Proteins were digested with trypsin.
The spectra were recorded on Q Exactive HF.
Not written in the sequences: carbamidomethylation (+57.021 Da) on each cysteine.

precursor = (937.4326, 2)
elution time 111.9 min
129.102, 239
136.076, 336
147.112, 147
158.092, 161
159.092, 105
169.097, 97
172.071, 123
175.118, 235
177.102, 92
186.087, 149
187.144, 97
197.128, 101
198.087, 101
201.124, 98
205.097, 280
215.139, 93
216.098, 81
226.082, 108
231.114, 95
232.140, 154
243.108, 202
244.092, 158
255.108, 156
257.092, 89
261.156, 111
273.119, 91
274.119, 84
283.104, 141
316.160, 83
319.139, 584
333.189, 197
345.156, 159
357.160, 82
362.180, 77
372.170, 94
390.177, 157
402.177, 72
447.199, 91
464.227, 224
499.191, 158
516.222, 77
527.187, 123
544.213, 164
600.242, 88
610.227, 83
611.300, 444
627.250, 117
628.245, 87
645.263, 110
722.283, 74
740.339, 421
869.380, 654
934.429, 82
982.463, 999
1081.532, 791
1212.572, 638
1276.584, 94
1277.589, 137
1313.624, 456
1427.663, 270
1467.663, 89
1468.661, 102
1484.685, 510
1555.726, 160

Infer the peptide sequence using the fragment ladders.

Precursor m/z 937.4326 at 2+ works out to 1872.851 Da neutral mass.

y ladder, read from the C-terminal end, beginning with water plus a proton (19.018):
y1 175.118: +156.100 = R
y2 232.140: +57.022 = G
y3 333.189: +101.049 = T
y4 464.227: +131.038 = M
y5 611.300: +147.073 = F
y6 740.339: +129.039 = E
y7 869.380: +129.041 = E
y8 982.463: +113.083 = L/I
y9 1081.532: +99.069 = V
y10 1212.572: +131.040 = M
y11 1313.624: +101.052 = T
y12 1427.663: +114.039 = N
y13 1484.685: +57.022 = G
y14 1555.726: +71.041 = A
Taking the last y ion from MH+ leaves 318.13 = unidentified residues

b ladder, starting at 1.007 for a proton, read from the N-terminus:
b2 205.097: +204.090 = a gap that fits F + G (order open)
b3 319.139: +114.042 = N
b4 390.177: +71.038 = A
b5 447.199: +57.022 = G

These singly charged ions give only part of the sequence: <gap 204.090>NAGNTMVLEEFMTGR. L is written for L/I.

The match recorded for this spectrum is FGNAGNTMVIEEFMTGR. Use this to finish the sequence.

204.090 = FG (calculated 204.090)
Calculated mass 1872.850 Da; observed 1872.851 Da.

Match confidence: 0.99
Ions assigned: 175.118 = y1; 232.140 = y2; 333.189 = y3; 464.227 = y4; 611.300 = y5; 740.339 = y6; 869.380 = y7; 982.463 = y8; 1081.532 = y9; 1212.572 = y10; 1313.624 = y11; 1427.663 = y12; 1484.685 = y13; 1555.726 = y14; 205.097 = b2; 319.139 = b3; 390.177 = b4; 447.199 = b5; 158.092 = y1-NH3; 316.160 = y3-NH3; 1467.663 = y13-NH3; 372.170 = b4-H2O; 544.213 = b6-NH3; 645.263 = b7-NH3; 177.102 = a2; 362.180 = a4; 172.071 = int GN; 186.087 = int NA; 198.087 = int NT-H2O; 216.098 = int NT; 231.114 = int MV; 243.108 = int GNA; 255.108 = int GNT-H2O; 273.119 = int GNT; 1468.661 = y13-NH3 M+1